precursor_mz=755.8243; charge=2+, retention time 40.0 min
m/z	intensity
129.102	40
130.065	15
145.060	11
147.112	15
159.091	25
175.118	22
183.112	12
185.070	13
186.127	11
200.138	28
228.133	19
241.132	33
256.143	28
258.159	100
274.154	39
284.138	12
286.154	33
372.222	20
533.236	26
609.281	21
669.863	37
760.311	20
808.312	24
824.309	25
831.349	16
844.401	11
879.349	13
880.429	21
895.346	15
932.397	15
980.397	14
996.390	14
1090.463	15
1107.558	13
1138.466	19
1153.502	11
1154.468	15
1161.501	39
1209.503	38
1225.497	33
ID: WVAGTTAGGC(+57.02)M(+15.99)NNR
Confidence in the match: 0.90
Modifications: carbamidomethylation on C10 and oxidation on M11
Elemental formula: C60H95N21O21S2
Calculated monoisotopic mass: 1509.6453 Da
Bonds covered: 6 of 13
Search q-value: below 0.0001
Residues the ladder does not order: W1-V2, G4-T5, G8-N13
Peak identities: 175.118 y1 +R; 824.309 y7; 895.346 y8 +A; 996.390 y9 +T; 1154.468 y11 +GT; 1225.497 y12 +A; 286.154 b2 +WV; 760.311 y7-CH4SO; 831.349 y8-CH4SO; 932.397 y9-CH4SO; 1090.463 y11-CH4SO; 1161.501 y12-CH4SO; 258.159 a2; 228.133 internal VAG; 159.091 Imm-W

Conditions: Species: Sparus aurata. The sample: material: skin mucus; treatment: hypoxia. The enzyme used for digestion was trypsin. Note that the instrument was Q Exactive.